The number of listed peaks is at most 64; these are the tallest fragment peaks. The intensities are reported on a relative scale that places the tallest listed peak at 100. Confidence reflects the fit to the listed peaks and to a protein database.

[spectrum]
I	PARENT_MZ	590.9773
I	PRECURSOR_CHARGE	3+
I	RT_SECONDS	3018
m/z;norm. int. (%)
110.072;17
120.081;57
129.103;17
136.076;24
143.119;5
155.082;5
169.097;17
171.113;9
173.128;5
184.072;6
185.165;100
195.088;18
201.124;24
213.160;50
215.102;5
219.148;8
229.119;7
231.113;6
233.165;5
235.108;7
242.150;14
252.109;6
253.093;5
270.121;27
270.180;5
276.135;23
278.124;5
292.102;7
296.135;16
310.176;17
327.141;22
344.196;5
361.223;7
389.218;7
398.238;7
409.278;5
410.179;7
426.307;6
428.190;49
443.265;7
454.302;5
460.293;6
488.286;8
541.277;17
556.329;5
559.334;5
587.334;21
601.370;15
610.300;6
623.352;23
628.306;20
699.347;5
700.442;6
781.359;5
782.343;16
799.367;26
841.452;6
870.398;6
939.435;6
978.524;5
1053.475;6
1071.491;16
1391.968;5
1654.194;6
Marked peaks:
ion	m/z
y2 +HN	270.121
y3 +G	327.141
y4 +T	428.190
y5 +L	541.277
y6 +S	628.306
y8 +GN	799.367
y9 +A	870.398
y12 +GGS	1071.491
b2 +LV	213.160
b5 +LGA	454.302
b6 +F	601.370
b7 +V	700.442
y2-H2O	252.109
y2-NH3	253.093
y4-H2O	410.179
y6-H2O	610.300
y8-H2O	781.359
y8-NH3	782.343
y10-H2O	939.435
y12-H2O	1053.475
a2	185.165
a5	426.307
internal LG-CO	143.119
internal LG	171.113
internal SL-CO	173.128
internal GH	195.088
internal SL	201.124
internal LGA	242.150
internal VLG	270.180
internal GAF	276.135
internal TGH-H2O	278.124
internal TGH	296.135
internal LGAF	389.218
imm H	110.072
imm F	120.081
Ranked matches:
#1 LVLGAFVGGSAGNSLTGHN (confidence 99%)
Formula: C77H123N23O25
Monoisotopic mass: 1769.9060 Da
Mass error: +2.3 ppm
Measured neutral mass: 1769.910 Da
Stretches of unproven order: L1-V2, L3-A5, G8-S10, G12-N13, H18-N19

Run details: Source organism: Homo sapiens. Precursors were fragmented using HCD.